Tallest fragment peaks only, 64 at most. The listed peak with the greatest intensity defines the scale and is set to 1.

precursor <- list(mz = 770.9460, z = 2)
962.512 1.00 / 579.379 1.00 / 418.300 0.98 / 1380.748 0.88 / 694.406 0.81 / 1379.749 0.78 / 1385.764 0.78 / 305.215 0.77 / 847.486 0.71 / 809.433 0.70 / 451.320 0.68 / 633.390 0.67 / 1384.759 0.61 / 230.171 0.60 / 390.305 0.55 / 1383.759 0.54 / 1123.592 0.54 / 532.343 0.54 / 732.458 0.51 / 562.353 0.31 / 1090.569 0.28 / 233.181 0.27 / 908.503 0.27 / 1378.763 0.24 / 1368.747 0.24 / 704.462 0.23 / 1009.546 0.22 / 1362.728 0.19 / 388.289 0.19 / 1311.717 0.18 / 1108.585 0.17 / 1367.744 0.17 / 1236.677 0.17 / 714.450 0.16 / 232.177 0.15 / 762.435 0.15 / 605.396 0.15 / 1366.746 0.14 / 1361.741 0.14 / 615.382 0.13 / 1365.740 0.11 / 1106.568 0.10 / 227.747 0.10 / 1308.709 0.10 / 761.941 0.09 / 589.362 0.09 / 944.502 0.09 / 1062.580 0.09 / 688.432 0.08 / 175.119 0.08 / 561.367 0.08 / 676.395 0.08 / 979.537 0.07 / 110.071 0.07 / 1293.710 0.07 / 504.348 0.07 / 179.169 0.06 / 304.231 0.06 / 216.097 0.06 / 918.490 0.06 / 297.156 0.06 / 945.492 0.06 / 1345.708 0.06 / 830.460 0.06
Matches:
#1 [+304.2071]-LNTVDDQK[+304.2071] (confident, 99%)
Mods: a TMTpro tag on the N-terminus and a TMTpro tag on K8
Elemental formula: C54[13C]14H115N13[15N]4O22
Mass error: +1.3 ppm
Explained intensity: 62%
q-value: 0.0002
Protein: Partitioning defective 3 homolog (PARD3, Q8TEW0)
Position in protein: 863-870
Residues the ladder does not order: none
What each peak is: 451.320 = y1, 579.379 = y2, 694.406 = y3, 809.433 = y4, 908.503 = y5, 1009.546 = y6, 1123.592 = y7, 418.300 = b1, 532.343 = b2, 633.390 = b3, 732.458 = b4, 847.486 = b5, 962.512 = b6, 1090.569 = b7, 561.367 = y2-H2O, 562.353 = y2-NH3, 676.395 = y3-H2O, 1106.568 = y7-NH3, 615.382 = b3-H2O, 714.450 = b4-H2O, 830.460 = b5-NH3, 944.502 = b6-H2O, 945.492 = b6-NH3, 390.305 = a1, 504.348 = a2, 605.396 = a3, 704.462 = a4, 1062.580 = a7, 761.941 = p-H2O²⁺, 762.435 = p-NH3²⁺, 216.097 = int NT, 305.215 = tag ion

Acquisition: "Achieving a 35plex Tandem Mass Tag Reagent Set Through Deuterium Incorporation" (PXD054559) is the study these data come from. The sample material stems from Homo sapiens. Sample conditions: material: cells. Proteins were cut into peptides with trypsin. Which fragmentation method? HCD.